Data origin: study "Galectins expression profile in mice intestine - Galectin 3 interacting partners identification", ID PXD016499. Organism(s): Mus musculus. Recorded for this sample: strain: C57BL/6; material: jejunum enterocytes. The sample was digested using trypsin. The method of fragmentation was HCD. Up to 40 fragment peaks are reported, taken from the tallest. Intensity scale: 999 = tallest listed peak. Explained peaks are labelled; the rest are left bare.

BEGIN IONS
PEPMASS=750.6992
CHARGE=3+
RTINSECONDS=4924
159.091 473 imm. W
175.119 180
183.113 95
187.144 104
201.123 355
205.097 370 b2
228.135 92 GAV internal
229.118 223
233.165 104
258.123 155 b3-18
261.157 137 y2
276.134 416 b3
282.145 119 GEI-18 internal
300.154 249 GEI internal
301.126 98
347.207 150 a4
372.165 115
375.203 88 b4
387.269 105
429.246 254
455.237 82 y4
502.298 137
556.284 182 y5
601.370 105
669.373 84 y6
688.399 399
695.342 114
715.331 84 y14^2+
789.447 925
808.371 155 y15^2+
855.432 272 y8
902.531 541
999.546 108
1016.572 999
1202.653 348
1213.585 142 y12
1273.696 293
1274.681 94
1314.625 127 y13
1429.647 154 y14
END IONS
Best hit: FGAVFLWDTGSS[+27.9949]VGEITGHNK
Certainty: 0.45
Also possible: FGAVFLWDTGS[+27.9949]SVGEITGHNK, probability 0.40
Too few site-determining ions to place the modification firmly.
Taxon: Mus musculus | Neutral mass: 2249.076 Da